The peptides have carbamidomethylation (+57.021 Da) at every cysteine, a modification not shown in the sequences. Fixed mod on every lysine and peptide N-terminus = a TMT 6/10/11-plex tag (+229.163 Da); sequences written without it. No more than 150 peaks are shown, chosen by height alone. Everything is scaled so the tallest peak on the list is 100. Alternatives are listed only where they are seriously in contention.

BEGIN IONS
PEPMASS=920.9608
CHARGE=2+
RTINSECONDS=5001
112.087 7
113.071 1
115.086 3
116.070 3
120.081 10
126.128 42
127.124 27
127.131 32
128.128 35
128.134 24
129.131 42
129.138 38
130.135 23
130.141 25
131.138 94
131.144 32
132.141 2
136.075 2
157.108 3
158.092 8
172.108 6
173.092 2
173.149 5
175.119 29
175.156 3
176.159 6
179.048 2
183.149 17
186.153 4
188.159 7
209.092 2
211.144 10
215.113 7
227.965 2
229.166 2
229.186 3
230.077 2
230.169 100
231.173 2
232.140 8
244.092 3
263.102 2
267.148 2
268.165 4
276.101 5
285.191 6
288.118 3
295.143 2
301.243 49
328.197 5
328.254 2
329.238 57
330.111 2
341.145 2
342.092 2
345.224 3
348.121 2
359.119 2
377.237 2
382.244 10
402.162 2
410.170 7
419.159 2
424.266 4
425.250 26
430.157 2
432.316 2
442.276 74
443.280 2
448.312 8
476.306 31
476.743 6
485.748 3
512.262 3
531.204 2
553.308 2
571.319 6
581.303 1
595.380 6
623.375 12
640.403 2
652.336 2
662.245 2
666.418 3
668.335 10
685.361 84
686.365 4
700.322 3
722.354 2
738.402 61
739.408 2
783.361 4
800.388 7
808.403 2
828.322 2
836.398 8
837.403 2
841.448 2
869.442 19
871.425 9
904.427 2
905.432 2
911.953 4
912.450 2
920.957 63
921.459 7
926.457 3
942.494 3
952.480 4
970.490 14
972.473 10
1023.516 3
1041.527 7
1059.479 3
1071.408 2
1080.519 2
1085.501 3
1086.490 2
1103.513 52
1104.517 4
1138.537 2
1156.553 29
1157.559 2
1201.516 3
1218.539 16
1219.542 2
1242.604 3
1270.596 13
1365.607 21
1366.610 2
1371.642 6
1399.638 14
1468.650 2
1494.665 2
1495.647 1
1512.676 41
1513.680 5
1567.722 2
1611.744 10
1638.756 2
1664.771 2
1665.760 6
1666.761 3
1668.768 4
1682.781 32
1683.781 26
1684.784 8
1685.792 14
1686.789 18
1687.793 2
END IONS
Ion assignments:
175.119: y1 +R
232.140: y2 +G
345.224: y3 +L
442.276: y4 +P
571.319: y5 +E
685.361: y6 +N
800.388: y7 +D
871.425: y8 +A
972.473: y9 +T
1103.513: y10 +M
1218.539: y11 +D
1365.607: y12 +F
1512.676: y13 +F
329.238: b1 +V
476.306: b2 +F
623.375: b3 +F
738.402: b4 +D
869.442: b5 +M
970.490: b6 +T
1041.527: b7 +A
1156.553: b8 +D
1270.596: b9 +N
1399.638: b10 +E
157.108: y1-H2O
158.092: y1-NH3
215.113: y2-NH3
328.197: y3-NH3
424.266: y4-H2O
425.250: y4-NH3
553.308: y5-H2O
668.335: y6-NH3
783.361: y7-NH3
1085.501: y10-H2O
1086.490: y10-NH3
1201.516: y11-NH3
1494.665: y13-H2O
1495.647: y13-NH3
952.480: b6-H2O
1023.516: b7-H2O
1138.537: b8-H2O
301.243: a1
448.312: a2
595.380: a3
841.448: a5
942.494: a6
1242.604: a9
1371.642: a10
911.953: prec-H2O 2+
920.957: prec 2+
173.092: TA internal
183.149: PL-CO internal
211.144: PL internal
230.077: DN internal
244.092: NE internal
263.102: FD internal
267.148: FF-CO internal
268.165: PLG internal
288.118: TAD internal
295.143: FF internal
330.111: DMT-H2O internal
341.145: NEP internal
348.121: DMT internal
359.119: DNE internal
402.162: TADN internal
410.170: FFD internal
419.159: DMTA internal
430.157: ADNE internal
112.087: imm. R-NH3
120.081: imm. F
230.169: intact tag
126.128: reporter
127.124: reporter
127.131: reporter
128.128: reporter
128.134: reporter
129.131: reporter
129.138: reporter
130.135: reporter
130.141: reporter
131.138: reporter
131.144: reporter
132.141: reporter isotope
231.173: intact tag isotope
443.280: y4 isotope
686.365: y6 isotope
739.408: b4 isotope
912.450: prec-H2O 2+ isotope
921.459: prec 2+ isotope
1104.517: y10 isotope
1157.559: b8 isotope
1219.542: y11 isotope
1366.610: y12 isotope
1513.680: y13 isotope
Best candidate: VFFDMTADNEPLGR
Probability: 0.99
Monoisotopic mass: 1839.9028 Da
Precursor error: +2.3 ppm
Intensity explained: 85%
Cleavages seen: 13 of 13
Protein's organism: Drosophila melanogaster
Observed mass: 1839.907 Da
Residues the ladder does not order: none

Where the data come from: The material is from Drosophila melanogaster. Conditions of this sample: material: embryos; time: 18-24 h after egg laying; extract: anti-HA immunoprecipitation; mixed conditions: BRWD3-HA IP and Oregon-R control IP, 3 replicates each. The enzyme used for digestion was trypsin. MS instrument: Orbitrap Fusion | fragmentation: HCD.